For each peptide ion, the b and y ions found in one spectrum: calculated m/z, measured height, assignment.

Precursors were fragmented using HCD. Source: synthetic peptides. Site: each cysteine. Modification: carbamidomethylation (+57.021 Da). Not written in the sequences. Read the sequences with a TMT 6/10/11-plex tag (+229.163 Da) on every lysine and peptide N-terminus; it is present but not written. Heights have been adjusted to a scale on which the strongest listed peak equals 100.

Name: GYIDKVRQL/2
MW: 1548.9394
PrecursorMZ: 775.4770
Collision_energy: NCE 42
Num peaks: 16
287.192 53 b1
416.262 11 y3
436.798 44 y5++
450.255 48 b2
515.330 10 y4
518.316 19 b5++
563.339 23 b3
567.850 8 b6++
645.900 28 b7++
678.366 100 b4
709.930 13 b8++
872.588 88 y5
987.615 19 y6
1100.699 8 y7
1134.692 14 b6
1263.762 13 y8

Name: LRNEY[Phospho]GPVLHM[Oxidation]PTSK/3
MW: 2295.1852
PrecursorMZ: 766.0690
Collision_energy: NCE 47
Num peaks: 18
307.203 5 b3++
331.208 3 y4++
343.254 22 b1
371.724 19 b4++
376.276 49 y1
463.308 45 y2
493.239 15 b5++
499.355 9 b2
521.750 33 b6++
564.355 29 y3
570.276 29 b7++
613.398 5 b3
619.810 24 b8++
661.408 100 y4
742.441 14 b4
945.503 5 y6
1042.492 10 b6
1238.613 9 b8

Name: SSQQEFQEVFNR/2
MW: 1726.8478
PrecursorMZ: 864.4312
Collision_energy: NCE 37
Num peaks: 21
175.119 58 y1
289.162 13 y2
317.202 42 b1
404.234 30 b2
436.230 25 y3
532.293 42 b3
535.299 51 y4
660.351 49 b4
664.341 16 y5
789.394 100 b5
792.400 15 y6
936.462 48 b6
939.468 46 y7
1064.521 34 b7
1068.511 21 y8
1193.564 55 b8
1196.569 18 y9
1292.632 18 b9
1324.628 12 y10
1411.660 28 y11
1439.700 6 b10

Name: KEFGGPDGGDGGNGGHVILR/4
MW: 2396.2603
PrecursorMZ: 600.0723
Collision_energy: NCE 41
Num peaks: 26
175.119 54 y1
288.203 24 y2
319.211 33 y5++
347.722 6 y6++
358.739 12 b2++
376.232 8 y7++
401.287 58 y3
432.273 8 b3++
460.784 19 b4++
489.295 95 b5++
500.355 83 y4
537.821 5 b6++
595.335 100 b7++
623.845 25 b8++
637.414 17 y5
652.356 38 b9++
694.436 15 y6
709.869 51 b10++
738.380 22 b11++
751.457 27 y7
766.891 17 b12++
823.912 13 b13++
852.423 12 b14++
865.500 8 y8
880.934 17 b15++
979.543 8 y10

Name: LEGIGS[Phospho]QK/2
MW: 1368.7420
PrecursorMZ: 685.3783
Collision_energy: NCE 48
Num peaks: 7
343.254 100 b1
376.276 79 y1
472.297 89 b2
504.334 16 y2
529.318 98 b3
642.402 23 b4
699.424 14 b5

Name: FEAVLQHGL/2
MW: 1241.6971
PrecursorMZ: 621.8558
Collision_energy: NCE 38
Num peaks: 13
132.102 2 y1
189.123 4 y2
326.182 100 y3
377.239 14 b1
454.241 3 y4
506.281 28 b2
527.798 8 b7++
556.309 8 b8++
567.325 2 y5
577.318 66 b3
676.387 99 b4
789.471 56 b5
917.529 39 b6

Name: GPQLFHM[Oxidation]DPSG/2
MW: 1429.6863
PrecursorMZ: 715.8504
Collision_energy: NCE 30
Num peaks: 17
260.124 30 y3
287.192 2 b1
375.151 7 y4
455.261 31 b6++
512.303 6 b3
522.186 7 y5
528.779 21 b7++
586.292 100 b8++
625.387 21 b4
634.818 7 b9++
659.245 11 y6
678.334 12 b10++
772.456 38 b5
806.314 3 y7
909.514 22 b6
1056.550 4 b7
1171.577 11 b8

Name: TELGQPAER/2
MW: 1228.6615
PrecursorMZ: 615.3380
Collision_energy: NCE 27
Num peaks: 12
175.119 49 y1
331.218 14 b1
460.260 40 b2
472.251 16 y4
573.345 19 b3
630.366 10 b4
657.331 24 y6
758.425 100 b5
770.416 42 y7
899.458 29 y8
926.514 16 b7
1055.557 68 b8

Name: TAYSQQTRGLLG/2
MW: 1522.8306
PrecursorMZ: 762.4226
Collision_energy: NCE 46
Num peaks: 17
189.123 16 y2
331.218 74 b1
402.255 100 b2
515.330 18 y5
565.318 100 b3
583.312 7 b8++
616.378 14 y6
652.350 57 b4
668.365 2 b10++
744.436 9 y7
780.409 37 b5
872.495 6 y8
908.468 17 b6
959.527 13 y9
1009.515 7 b7
1122.590 9 y10
1193.627 9 y11

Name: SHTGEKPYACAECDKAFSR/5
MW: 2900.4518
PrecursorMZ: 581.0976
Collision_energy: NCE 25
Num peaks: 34
175.119 15 y1
227.634 15 b2++
278.158 23 b3++
366.882 85 b6+++
371.190 23 b5++
399.233 15 b7+++
409.219 4 y3
419.261 15 y5++
453.587 62 b8+++
454.261 42 b2
477.266 69 b9+++
491.566 19 y10+++
530.610 46 b10+++
549.819 100 b6++
554.289 35 b11+++
556.790 54 y7++
597.303 31 b12+++
601.950 65 y13+++
612.330 8 b4
621.311 54 y8++
656.829 77 y9++
679.877 15 b8++
715.396 42 b9++
721.036 27 y14+++
736.845 85 y10++
741.373 8 b5
764.050 15 y15+++
772.363 69 y11++
783.057 42 y16+++
795.411 12 b10++
816.740 12 y17+++
830.930 12 b11++
853.895 19 y12++
902.421 77 y13++

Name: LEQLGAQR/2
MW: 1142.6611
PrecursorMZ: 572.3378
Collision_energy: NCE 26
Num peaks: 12
175.119 100 y1
343.254 51 b1
431.236 35 y4
472.297 95 b2
544.320 14 y5
600.355 24 b3
672.379 67 y6
713.440 49 b4
770.461 43 b5
801.421 82 y7
841.498 80 b6
969.557 99 b7

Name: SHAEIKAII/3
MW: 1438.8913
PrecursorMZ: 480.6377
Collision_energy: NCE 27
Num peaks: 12
227.634 18 b2++
245.186 9 y2
263.153 27 b3++
327.674 100 b4++
384.216 27 b5++
454.261 36 b2
562.845 55 b6++
598.364 82 b7++
654.341 9 b4
654.906 18 b8++
673.481 27 y4
786.565 9 y5